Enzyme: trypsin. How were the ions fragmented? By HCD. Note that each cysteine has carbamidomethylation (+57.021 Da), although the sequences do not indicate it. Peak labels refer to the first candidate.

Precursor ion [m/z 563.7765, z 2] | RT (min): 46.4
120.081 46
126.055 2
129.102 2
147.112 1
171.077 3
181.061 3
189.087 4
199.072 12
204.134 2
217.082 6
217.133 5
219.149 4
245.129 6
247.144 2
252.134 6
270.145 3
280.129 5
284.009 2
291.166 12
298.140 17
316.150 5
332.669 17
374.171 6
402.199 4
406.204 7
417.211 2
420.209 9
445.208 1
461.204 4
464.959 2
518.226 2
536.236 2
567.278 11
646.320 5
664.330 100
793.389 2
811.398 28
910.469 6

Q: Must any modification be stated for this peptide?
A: Yes, the peptide carries deamidation on Q1.

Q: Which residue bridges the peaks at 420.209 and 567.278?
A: The difference is 147.069, which corresponds to phenylalanine (F), residue mass 147.068.

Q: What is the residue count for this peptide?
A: Peptide length = 10 residues.

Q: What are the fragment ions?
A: 120.081 = immonium F, 129.102 = y1-H2O+, 147.112 = y1+, 189.087 = a2+, 199.072 = b2-H2O+, 204.134 = y2+, 217.082 = b2+, 217.133 = int FP-CO, 219.149 = int VF-CO, 245.129 = int FP, 247.144 = int VF, 291.166 = y3+, 298.140 = b3-H2O+, 316.150 = b3+, 332.669 = y6++, 374.171 = int PFE, 402.199 = y4-H2O+, 406.204 = y7++, 420.209 = y4+, 445.208 = b4-H2O+, 461.204 = int PFES, 518.226 = int PFESG, 567.278 = y5+, 646.320 = y6-H2O+, 664.330 = y6+, 793.389 = y7-H2O+, 811.398 = y7+, 910.469 = y8+

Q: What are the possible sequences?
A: Q[Deamidated]SVFPFESGK
Reliability: 99%
Also possible: none

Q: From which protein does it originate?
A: Galectin-3 (LGALS3, P17931), residues 187 to 196.

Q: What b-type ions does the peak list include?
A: b2 and b3.